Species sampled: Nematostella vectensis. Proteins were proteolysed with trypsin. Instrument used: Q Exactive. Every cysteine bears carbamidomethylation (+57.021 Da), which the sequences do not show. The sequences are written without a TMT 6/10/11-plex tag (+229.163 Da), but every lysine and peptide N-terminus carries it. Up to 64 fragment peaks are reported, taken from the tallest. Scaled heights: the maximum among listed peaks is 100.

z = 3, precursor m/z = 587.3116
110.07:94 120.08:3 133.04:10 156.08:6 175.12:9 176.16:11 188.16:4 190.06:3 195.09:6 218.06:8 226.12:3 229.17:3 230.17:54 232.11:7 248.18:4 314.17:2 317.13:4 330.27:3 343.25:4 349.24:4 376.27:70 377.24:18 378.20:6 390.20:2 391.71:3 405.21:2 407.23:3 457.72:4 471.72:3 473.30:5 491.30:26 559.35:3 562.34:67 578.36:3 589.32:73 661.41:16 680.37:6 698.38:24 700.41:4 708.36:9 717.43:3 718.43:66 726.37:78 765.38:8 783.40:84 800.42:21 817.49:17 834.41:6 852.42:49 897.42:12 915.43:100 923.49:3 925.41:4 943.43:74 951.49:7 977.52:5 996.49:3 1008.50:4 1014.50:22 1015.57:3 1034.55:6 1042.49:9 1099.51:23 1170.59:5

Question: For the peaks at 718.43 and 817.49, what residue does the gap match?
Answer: The match is valine (V): gap 99.06, residue mass 99.07.

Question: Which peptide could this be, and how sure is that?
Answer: FPDHGCVGVADK
How sure: 99%

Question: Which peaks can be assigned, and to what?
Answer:
a6: 915.43
immonium H: 110.07
b5: 783.40
b4: 726.37
b6: 943.43
b3: 589.32
y1: 376.27
y3: 562.34
y5: 718.43
cleaved tag: 230.17
y2: 491.30
a4: 698.38
b8: 1099.51
a7: 1014.50
b1: 377.24
y6: 817.49
y4: 661.41
immonium C(cam): 133.04
b4-H2O: 708.36
b7: 1042.49
int(GC): 218.06
b5-H2O: 765.38
y8: 1034.55
int(HG): 195.09
y7: 977.52
y5-H2O: 700.41
b6-H2O: 925.41
a1: 349.24
int(GCV): 317.13
immonium F: 120.08
int(GC-CO): 190.06